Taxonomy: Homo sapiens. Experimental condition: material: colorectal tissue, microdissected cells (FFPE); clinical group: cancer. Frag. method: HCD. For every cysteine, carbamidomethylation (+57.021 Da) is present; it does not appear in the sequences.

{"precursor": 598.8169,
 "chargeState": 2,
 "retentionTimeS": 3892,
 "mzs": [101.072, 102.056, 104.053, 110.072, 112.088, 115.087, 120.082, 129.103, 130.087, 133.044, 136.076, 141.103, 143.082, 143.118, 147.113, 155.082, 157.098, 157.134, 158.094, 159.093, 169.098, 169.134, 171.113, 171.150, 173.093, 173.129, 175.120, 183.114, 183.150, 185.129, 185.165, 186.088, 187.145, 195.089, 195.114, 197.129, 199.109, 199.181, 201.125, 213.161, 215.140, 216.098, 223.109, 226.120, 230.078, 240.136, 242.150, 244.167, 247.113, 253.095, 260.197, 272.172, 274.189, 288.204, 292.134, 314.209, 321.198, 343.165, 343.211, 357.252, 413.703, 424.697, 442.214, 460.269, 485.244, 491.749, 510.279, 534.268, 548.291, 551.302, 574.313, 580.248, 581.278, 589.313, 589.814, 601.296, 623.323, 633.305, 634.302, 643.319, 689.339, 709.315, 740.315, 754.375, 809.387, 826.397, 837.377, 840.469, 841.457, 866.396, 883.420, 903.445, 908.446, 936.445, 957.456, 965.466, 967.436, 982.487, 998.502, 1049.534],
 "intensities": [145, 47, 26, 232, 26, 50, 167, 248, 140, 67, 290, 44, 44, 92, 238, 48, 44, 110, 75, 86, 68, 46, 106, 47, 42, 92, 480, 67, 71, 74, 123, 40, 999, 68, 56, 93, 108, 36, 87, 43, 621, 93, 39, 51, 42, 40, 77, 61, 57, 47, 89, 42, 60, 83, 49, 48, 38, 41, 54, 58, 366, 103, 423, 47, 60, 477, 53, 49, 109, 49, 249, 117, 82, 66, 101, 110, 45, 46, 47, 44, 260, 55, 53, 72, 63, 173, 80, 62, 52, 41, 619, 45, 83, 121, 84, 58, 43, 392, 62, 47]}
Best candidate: TLVGHDNWVR
How sure: 0.99
Lower-ranked matches: none found
Mods: none | Chemical formula: C53H81N17O15 | Calculated monoisotopic mass: 1195.6098 Da | Mass error: +7.9 ppm | Intensity explained: 57%
Annotation: 175.120 y(1) | 274.189 y(2) | 460.269 y(3) | 574.313 y(4) | 689.339 y(5) | 826.397 y(6) | 413.703 y(6)²⁺ | 883.420 y(7) | 442.214 y(7)²⁺ | 982.487 y(8) | 491.749 y(8)²⁺ | 548.291 y(9)²⁺ | 215.140 b(2) | 314.209 b(3) | 623.323 b(6) | 158.094 y(1)-NH3 | 866.396 y(7)-NH3 | 965.466 y(8)-NH3 | 197.129 b(2)-H2O | 187.145 a(2) | 589.814 precursor-H2O²⁺ | 129.103 int(VG-CO) | 157.098 int(VG) | 185.165 int(LV-CO) | 195.089 int(GH) | 213.161 int(LV) | 230.078 int(DN) | 253.095 int(HD) | 110.072 imm. H | 112.088 imm. R-NH3 | 159.093 imm. W